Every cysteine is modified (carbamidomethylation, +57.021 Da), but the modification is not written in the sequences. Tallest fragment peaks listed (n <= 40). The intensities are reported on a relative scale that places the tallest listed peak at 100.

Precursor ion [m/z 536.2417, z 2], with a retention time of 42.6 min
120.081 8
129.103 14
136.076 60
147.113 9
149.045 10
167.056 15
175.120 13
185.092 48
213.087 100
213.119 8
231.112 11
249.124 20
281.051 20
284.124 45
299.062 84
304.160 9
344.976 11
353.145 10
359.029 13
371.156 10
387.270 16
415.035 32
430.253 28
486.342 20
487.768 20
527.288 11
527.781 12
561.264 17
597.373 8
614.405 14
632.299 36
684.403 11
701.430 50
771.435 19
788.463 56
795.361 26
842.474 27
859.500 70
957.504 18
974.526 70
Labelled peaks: 120.081 [F immonium] | 136.076 [Y immonium] | 175.120 [y1] | 249.124 [a2] | 304.160 [y2] | 561.264 [y4] | 632.299 [y5] | 795.361 [y6]
Call: EFYAQEER (confident)
Mods: none | Theoretical neutral mass: 1070.4669 Da | Share of listed intensity explained: 18% | Backbone bonds with an ion: 5 of 7 | Source protein: Secretory component protein SHR3 (SHR3, Q02774) | Location: 170-177

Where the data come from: The sample derives from Saccharomyces cerevisiae. Digestion: trypsin. Spectra were acquired on Orbitrap Exploris 480.